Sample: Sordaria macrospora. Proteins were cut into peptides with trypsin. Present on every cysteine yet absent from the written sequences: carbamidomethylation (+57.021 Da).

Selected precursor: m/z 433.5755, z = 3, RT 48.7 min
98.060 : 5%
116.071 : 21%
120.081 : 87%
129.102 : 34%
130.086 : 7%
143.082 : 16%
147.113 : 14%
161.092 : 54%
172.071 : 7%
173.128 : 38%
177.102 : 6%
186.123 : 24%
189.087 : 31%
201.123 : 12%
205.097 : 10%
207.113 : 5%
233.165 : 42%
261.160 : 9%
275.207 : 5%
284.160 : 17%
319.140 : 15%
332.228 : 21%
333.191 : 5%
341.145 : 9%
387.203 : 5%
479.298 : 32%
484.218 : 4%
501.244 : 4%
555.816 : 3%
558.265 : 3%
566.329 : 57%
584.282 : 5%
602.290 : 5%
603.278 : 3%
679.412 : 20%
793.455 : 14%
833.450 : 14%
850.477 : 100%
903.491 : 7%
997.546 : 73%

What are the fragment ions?
y1 (147.113), y2 (275.207), y3 (332.228), y4 (479.298), y5 (566.329), y6 (679.412), y7 (793.455), y8 (850.477), y9 (997.546), y10++ (555.816), b2 (189.087), y1-H2O (129.102), y1-NH3 (130.086), y8-NH3 (833.450), b3-H2O (284.160), b6-H2O (602.290), b6-NH3 (603.278), a2 (161.092), int GN (172.071), int SL-CO (173.128), int FG-CO (177.102), int GK (186.123), int SL (201.123), int FG (205.097), int LF-CO (233.165), int LF (261.160), int FGN (319.140), int FGK (333.191), imm. F (120.081)

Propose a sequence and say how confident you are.
1) TSLFGNLSFGKK 0.99